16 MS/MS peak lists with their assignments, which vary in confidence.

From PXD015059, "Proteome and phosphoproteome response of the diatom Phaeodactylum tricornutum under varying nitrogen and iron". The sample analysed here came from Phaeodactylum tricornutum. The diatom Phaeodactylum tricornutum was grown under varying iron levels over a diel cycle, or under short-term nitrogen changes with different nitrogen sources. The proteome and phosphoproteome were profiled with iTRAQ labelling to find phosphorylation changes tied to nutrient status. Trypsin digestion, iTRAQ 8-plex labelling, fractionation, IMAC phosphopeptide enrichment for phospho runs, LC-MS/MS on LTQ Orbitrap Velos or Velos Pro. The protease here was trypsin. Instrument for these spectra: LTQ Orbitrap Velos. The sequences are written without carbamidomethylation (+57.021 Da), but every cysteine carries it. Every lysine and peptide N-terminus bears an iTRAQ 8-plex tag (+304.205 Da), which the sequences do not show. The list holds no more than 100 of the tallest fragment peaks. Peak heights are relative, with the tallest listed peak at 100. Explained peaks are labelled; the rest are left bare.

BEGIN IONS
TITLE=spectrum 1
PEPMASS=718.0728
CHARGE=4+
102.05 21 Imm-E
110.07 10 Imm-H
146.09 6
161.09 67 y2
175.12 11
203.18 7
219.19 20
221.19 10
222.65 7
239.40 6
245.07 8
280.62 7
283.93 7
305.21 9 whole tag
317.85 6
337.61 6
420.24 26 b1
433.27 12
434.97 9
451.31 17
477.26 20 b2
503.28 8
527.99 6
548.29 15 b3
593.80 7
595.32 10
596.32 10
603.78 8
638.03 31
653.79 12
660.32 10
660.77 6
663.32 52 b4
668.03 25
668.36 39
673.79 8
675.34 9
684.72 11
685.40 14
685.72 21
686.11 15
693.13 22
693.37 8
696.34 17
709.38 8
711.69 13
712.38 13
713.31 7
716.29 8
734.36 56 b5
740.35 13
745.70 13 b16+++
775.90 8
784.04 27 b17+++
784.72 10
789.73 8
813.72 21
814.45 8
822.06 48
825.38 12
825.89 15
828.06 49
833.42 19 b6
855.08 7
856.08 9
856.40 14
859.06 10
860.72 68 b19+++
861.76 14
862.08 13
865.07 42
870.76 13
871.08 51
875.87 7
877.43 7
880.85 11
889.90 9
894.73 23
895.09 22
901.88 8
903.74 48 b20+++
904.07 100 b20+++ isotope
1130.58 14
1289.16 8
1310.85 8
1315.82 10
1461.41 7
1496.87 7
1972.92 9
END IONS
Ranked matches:
* DGADAVTS[+79.9663]SHGKYGSLDDDEAA: 25%
* DGADAVT[+79.9663]SSHGKYGSLDDDEAA: 15%
* DGADAVTSS[+79.9663]HGKYGSLDDDEAA: 15%
* DGADAVTSSHGKYGS[+79.9663]LDDDEAA: 10%
Same sequence; the site is what is uncertain.

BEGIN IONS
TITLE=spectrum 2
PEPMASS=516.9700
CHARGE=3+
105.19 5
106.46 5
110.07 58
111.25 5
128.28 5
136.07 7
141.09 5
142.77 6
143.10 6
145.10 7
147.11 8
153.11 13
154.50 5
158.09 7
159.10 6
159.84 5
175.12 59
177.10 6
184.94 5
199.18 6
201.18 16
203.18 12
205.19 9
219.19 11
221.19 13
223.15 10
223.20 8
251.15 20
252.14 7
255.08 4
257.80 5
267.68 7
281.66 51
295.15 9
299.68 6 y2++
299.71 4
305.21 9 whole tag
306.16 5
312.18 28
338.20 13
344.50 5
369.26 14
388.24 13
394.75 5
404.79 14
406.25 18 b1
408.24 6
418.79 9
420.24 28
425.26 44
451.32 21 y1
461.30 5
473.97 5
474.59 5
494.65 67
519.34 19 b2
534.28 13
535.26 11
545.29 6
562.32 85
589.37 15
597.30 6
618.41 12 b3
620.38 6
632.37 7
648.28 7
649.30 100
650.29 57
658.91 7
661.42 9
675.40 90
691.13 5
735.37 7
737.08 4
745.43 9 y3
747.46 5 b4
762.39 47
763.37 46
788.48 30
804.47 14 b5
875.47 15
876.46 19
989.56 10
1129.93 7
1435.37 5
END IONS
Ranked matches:
* TIVEGFM[+15.9949]K: 90%

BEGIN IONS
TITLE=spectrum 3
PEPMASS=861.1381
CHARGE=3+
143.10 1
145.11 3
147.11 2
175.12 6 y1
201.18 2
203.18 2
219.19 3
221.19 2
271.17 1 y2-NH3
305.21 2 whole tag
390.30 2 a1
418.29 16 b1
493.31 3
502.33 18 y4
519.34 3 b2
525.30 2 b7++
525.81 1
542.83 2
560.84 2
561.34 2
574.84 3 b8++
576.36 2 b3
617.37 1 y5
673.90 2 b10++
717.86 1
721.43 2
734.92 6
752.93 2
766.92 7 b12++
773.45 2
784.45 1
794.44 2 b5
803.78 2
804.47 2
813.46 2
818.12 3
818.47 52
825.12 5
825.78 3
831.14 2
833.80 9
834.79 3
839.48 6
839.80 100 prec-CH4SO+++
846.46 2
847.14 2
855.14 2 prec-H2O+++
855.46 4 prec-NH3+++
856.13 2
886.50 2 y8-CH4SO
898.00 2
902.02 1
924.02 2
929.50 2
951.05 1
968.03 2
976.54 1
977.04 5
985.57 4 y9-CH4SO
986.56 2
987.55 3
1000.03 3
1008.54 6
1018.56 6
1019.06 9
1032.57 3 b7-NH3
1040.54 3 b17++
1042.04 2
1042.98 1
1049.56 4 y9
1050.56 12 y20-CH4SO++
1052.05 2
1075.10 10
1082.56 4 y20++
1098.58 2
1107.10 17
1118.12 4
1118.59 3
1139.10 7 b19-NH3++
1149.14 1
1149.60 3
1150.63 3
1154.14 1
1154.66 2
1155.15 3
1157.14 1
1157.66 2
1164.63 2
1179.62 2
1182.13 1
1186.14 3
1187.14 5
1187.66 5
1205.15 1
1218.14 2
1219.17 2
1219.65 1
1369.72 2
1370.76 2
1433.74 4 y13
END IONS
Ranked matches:
* LTGM[+15.9949]AVRVPTADVSM[+15.9949]VDLTIR: 90%

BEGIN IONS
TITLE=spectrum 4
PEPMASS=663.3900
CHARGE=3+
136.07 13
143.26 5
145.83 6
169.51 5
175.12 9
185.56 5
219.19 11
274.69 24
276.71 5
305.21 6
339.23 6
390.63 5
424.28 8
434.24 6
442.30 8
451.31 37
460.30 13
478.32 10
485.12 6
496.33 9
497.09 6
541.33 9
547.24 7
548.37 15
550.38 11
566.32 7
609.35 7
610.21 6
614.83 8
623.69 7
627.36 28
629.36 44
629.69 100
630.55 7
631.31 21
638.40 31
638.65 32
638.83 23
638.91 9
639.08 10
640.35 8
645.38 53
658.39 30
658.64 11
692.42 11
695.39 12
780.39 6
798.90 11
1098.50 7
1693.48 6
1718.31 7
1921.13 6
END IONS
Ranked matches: unknown

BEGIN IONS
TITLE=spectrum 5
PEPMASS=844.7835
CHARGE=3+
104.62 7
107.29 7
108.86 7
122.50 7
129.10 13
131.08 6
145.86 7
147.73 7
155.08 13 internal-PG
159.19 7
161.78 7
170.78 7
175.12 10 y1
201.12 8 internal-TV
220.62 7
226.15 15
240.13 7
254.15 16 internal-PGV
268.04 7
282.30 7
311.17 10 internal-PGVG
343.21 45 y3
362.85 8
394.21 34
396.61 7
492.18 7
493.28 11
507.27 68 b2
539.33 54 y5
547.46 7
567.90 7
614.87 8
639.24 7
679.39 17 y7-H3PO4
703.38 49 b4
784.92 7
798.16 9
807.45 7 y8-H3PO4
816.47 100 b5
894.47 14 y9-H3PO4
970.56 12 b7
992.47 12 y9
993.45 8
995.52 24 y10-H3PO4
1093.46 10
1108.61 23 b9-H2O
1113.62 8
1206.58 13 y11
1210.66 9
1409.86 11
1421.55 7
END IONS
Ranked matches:
* SDPVLPGVGTVITSQGT[+79.9663]PVPAR: 99%

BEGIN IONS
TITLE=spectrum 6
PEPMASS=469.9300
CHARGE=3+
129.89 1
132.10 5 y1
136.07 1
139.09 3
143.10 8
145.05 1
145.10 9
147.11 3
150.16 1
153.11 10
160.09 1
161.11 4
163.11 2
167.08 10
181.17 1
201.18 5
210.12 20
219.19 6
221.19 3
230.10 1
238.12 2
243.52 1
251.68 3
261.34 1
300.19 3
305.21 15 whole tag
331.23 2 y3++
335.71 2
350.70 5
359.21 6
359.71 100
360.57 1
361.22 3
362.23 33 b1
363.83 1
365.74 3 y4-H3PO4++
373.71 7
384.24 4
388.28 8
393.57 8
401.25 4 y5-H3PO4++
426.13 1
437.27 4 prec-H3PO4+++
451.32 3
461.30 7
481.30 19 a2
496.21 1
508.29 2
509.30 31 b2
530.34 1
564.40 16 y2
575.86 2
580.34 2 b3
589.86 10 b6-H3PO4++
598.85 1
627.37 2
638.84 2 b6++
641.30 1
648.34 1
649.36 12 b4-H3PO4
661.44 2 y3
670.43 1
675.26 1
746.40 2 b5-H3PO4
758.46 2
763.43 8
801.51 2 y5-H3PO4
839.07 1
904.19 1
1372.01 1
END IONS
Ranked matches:
* GFAS[+79.9663]PKI: 90%

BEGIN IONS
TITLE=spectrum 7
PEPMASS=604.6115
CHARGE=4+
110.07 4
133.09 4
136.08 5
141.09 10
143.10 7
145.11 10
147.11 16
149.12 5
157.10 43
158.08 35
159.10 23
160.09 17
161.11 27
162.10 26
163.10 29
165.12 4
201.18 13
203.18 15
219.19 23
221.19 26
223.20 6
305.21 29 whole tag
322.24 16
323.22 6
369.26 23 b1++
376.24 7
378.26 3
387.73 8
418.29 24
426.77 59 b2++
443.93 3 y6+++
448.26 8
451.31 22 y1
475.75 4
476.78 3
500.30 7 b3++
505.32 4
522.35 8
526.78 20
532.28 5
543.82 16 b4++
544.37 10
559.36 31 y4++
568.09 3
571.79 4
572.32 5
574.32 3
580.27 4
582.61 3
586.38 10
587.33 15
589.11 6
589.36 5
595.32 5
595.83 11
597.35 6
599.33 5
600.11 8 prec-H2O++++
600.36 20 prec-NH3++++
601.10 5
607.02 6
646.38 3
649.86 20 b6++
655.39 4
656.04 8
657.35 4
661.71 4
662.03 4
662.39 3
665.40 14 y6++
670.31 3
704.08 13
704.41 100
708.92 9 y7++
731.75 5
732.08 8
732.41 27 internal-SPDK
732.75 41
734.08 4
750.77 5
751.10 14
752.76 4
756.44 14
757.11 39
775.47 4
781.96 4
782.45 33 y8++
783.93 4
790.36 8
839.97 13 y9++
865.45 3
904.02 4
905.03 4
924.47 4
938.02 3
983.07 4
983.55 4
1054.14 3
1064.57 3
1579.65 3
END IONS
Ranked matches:
* KDFSPDKSFK: 80%

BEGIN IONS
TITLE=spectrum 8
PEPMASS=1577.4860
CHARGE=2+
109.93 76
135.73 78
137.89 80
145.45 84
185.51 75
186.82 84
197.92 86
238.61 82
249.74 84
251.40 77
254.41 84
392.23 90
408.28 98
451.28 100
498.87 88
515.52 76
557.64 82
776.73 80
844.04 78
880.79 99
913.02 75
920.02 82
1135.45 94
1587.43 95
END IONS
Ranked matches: unassigned

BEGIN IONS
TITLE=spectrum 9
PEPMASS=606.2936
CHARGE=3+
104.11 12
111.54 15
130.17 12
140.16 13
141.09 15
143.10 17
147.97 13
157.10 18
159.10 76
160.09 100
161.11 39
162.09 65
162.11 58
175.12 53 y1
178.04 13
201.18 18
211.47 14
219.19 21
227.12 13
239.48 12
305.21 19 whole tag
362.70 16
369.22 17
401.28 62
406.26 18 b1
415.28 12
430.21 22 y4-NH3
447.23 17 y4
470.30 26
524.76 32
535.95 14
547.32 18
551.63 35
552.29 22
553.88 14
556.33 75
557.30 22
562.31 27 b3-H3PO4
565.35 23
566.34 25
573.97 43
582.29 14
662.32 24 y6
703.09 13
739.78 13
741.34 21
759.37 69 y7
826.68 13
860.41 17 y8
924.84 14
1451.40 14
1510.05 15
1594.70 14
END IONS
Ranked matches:
* TSS[+79.9663]PTVTPNTSANR: 65%
* TS[+79.9663]SPTVTPNTSANR: 20%
Same sequence; the site is what is uncertain.

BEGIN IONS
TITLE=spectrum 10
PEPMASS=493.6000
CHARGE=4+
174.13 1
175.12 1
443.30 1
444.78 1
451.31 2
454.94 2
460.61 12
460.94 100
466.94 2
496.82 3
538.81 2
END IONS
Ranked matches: no confident match

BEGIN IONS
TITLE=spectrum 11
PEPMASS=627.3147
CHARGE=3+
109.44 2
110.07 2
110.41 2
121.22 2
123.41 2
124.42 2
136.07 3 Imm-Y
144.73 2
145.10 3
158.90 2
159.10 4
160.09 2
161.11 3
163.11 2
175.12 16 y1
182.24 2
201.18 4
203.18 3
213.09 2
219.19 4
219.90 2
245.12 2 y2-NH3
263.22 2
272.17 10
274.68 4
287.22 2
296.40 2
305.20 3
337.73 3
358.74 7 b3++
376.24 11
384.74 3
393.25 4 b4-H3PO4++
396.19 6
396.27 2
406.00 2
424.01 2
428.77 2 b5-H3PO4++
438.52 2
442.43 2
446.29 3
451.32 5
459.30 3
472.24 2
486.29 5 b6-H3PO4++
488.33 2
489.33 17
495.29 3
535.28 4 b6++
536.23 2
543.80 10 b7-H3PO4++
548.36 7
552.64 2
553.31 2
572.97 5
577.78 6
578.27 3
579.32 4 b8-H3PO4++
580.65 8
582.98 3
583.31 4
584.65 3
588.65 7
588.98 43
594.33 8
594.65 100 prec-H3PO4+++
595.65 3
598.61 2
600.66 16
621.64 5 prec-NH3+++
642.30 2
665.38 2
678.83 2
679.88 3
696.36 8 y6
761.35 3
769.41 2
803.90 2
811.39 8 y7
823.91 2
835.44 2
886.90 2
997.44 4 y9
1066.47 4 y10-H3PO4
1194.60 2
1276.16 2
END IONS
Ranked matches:
* RVRS[+79.9663]ADDAVTYSR: 90%

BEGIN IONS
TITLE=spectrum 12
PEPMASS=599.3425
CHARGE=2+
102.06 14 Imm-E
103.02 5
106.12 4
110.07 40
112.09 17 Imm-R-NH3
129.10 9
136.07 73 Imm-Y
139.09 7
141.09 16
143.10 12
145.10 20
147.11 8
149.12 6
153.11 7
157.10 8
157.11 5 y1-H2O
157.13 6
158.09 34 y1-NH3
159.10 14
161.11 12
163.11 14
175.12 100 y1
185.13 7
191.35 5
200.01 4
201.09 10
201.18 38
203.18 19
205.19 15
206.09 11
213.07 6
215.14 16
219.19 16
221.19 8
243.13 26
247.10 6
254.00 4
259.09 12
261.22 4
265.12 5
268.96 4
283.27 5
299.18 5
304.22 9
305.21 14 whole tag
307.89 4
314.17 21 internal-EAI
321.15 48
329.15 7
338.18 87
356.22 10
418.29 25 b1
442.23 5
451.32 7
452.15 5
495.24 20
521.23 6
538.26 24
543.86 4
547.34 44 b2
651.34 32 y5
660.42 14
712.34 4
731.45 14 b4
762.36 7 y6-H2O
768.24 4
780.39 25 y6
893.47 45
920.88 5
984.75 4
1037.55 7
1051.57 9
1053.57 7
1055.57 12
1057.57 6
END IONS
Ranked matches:
* IEAIYER: 20%
* IEIAYER: 15%
These differ by one swap of neighbours.

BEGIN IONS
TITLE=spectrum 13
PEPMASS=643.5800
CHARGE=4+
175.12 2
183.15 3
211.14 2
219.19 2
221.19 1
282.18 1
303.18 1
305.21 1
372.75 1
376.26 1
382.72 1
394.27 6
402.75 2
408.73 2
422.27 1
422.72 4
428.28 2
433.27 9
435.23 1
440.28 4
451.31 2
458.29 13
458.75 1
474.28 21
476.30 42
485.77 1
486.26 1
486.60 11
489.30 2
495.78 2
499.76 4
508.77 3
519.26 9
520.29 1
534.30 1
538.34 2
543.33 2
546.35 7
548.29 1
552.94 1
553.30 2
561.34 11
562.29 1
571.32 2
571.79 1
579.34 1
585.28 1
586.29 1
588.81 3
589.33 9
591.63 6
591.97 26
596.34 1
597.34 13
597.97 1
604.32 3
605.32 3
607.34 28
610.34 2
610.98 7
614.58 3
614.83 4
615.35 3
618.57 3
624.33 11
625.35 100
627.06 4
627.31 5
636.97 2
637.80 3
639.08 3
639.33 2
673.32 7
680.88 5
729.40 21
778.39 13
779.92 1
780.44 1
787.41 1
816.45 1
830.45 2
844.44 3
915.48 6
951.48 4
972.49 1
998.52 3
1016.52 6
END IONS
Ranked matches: unidentified

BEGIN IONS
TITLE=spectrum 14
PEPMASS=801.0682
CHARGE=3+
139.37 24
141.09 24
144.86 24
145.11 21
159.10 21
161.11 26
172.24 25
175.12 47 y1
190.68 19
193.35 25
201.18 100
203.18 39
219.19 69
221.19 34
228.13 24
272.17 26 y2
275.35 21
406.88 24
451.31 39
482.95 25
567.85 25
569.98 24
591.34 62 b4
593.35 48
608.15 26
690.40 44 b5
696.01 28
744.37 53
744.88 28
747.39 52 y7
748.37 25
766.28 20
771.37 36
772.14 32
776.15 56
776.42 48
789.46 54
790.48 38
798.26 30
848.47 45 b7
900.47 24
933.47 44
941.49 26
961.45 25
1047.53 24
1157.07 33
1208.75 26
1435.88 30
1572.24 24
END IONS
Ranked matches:
* GSAAVSAVS[+79.9663]PNDTLSSSLTPR: 75%

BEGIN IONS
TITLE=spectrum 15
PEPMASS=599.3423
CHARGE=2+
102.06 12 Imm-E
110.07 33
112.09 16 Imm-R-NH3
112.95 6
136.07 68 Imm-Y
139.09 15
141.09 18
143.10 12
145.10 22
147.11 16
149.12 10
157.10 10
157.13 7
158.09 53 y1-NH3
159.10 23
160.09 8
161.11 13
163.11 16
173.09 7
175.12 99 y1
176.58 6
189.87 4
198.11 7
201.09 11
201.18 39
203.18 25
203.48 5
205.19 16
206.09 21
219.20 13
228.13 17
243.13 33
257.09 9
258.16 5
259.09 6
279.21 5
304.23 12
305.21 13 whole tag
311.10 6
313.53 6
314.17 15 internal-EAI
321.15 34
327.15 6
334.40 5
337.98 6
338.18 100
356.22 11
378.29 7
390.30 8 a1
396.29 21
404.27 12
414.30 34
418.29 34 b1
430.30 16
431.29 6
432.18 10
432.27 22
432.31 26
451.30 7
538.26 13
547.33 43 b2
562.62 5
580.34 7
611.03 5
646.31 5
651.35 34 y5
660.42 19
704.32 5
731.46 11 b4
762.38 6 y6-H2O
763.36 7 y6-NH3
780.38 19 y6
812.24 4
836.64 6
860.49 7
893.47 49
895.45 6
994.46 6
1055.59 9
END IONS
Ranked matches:
* IEAIYER: 25%
* IEIAYER: 5%
These differ by one swap of neighbours.

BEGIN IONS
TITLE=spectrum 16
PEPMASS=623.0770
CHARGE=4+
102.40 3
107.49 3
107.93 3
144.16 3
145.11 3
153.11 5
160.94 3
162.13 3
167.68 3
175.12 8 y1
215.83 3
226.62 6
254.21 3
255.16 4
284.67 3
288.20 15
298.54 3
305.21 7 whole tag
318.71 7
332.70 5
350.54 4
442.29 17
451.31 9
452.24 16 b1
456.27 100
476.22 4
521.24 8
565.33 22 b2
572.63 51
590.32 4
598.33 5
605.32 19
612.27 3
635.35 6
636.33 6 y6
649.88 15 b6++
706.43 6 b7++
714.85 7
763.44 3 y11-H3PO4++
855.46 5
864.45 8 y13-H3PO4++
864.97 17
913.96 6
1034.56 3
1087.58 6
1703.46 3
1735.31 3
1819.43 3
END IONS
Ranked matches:
* M[+15.9949]LVSDKLQS[+79.9663]FGTTTTR: 90%